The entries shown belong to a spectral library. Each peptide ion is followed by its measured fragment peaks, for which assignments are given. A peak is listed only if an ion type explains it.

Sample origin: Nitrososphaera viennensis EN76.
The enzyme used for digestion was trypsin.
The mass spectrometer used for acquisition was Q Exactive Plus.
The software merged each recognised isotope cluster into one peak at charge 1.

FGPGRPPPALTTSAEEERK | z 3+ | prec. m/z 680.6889
1050.507 <692> y9
990.555 <610> b10
949.465 <689> y8
947.480 <112> b18++
877.468 <999> b9
848.416 <783> y7
761.377 <537> y6
690.338 <357> y5
561.298 <84> y4
546.304 <160> b11++
537.297 <83> b11-H2O++
515.271 <340> b5
495.780 <174> b10++
475.232 <142> y8++
439.236 <72> b9++
432.258 <120> y3
403.719 <112> b8++
355.192 <155> b7++
303.214 <154> y2
205.097 <163> b2
177.102 <60> a2
Certainty: 99%

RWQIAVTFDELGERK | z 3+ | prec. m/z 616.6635
1094.552 <290> y9
993.504 <357> y8
855.488 <231> b7
846.433 <424> y7
837.468 <119> b7-H2O
754.437 <527> b6
731.405 <262> y6
726.446 <156> a6
655.366 <999> b5
602.365 <293> y5
584.331 <350> b4
489.277 <460> y4
471.247 <348> b3
364.149 <62> int. TFD
357.200 <47> y6-H2O++
303.214 <66> y2
263.102 <35> int. FD
249.124 <38> int. TF
221.128 <96> int. TF-CO
201.124 <103> int. VT
173.128 <82> int. VT-CO
147.113 <63> y1
129.102 <167> y1-H2O
Certainty: 99%

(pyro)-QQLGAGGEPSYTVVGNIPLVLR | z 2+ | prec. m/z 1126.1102
1527.888 <999> y14
1180.743 <60> y11
1079.684 <35> y10
980.622 <202> y9
881.560 <317> y8
864.536 <30> y8-NH3
824.538 <45> y7
647.341 <45> int. PSYTVV
597.408 <486> y5
595.282 <33> b7
548.271 <29> int. PSYTV
538.265 <80> b6
481.238 <295> b5
410.203 <402> b4
387.271 <28> y3
353.182 <68> b3
348.154 <27> int. PSY
288.202 <73> y2
175.119 <73> y1
Certainty: 99%

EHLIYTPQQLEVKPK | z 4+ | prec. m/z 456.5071
1066.631 <431> y9
656.334 <224> b5
493.277 <731> b4
380.194 <770> b3
372.260 <276> y3
354.176 <160> int. PQQ
267.109 <155> b2
249.098 <245> b2-H2O
244.165 <999> y2
227.175 <91> int. LI
226.118 <821> int. PQ
199.180 <436> int. LI-CO
199.108 <208> int. TP
147.113 <272> y1
136.076 <596> imm. Y
130.087 <82> y1-NH3
129.102 <953> y1-H2O
Certainty: 99%